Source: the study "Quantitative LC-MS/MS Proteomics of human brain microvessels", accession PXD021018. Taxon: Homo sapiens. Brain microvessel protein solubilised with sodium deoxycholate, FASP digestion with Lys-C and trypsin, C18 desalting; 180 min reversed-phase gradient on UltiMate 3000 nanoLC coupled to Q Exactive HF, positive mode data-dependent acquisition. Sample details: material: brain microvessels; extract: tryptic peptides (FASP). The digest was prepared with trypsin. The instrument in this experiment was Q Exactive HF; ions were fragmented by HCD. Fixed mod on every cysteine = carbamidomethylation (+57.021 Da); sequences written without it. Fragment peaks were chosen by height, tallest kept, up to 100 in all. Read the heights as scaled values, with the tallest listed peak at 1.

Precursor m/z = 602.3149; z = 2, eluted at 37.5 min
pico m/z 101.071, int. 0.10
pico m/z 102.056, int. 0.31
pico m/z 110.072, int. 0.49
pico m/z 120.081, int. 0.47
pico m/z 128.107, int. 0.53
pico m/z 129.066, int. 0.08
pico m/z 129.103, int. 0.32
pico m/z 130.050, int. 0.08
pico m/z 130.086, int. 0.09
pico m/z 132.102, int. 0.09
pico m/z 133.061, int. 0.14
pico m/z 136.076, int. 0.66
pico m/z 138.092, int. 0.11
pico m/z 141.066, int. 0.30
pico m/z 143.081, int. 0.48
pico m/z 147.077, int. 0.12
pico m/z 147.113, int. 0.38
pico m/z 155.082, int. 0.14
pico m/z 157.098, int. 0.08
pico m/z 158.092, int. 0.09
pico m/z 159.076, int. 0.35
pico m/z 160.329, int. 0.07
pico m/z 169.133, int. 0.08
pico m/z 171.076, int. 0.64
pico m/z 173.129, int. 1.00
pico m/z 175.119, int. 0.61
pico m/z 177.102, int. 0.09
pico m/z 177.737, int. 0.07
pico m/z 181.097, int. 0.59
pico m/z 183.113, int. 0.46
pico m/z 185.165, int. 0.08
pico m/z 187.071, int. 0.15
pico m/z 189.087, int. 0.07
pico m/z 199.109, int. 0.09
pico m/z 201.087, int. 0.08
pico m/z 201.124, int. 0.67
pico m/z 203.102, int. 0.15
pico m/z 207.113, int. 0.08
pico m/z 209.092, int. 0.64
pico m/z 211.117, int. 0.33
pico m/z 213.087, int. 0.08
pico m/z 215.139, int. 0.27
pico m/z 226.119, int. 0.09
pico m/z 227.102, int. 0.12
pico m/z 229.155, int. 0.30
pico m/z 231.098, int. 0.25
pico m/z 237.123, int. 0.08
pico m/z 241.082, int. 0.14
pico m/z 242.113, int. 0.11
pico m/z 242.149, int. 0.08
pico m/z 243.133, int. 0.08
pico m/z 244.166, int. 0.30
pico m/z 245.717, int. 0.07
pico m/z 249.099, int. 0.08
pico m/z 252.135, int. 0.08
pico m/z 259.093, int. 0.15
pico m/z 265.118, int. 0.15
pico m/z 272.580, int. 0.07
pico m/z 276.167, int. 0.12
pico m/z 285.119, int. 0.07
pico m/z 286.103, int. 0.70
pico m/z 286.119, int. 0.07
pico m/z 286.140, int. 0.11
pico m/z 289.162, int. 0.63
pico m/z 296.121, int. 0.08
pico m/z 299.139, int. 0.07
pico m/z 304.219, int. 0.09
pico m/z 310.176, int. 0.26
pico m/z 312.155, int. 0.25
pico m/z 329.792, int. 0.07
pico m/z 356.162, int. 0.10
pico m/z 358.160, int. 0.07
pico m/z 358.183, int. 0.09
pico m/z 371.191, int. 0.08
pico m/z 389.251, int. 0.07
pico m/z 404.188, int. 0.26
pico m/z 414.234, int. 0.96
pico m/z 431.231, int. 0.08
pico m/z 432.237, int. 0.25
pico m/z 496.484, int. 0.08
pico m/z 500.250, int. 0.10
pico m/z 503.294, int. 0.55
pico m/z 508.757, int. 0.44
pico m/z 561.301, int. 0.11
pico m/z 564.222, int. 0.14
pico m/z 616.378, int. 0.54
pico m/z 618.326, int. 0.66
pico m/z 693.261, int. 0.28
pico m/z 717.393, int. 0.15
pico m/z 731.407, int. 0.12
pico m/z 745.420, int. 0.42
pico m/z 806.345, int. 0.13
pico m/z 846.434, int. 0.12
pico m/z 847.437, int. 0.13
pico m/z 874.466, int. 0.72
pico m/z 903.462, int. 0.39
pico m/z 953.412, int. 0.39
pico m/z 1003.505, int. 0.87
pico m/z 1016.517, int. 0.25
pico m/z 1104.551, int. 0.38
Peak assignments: 175.119 y1 +R, 276.167 y2 +T, 389.251 y3 +L, 503.294 y4 +N, 616.378 y5 +I, 745.420 y6 +E, 874.466 y7 +E, 1003.505 y8 +E, 1104.551 y9 +T, 201.124 b2 +VT, 158.092 y1-NH3, 183.113 b2-H2O, 312.155 b3-H2O, 173.129 a2, 102.056 immonium E
Candidate peptides: {"VTEEEINLTR": 0.99}
Mods: none
Chemical formula: C50H86N14O20
Theoretical neutral mass: 1202.6143 Da
Mass error: +0.8 ppm
Share of listed intensity explained: 28%
Bonds covered: 9 of 9
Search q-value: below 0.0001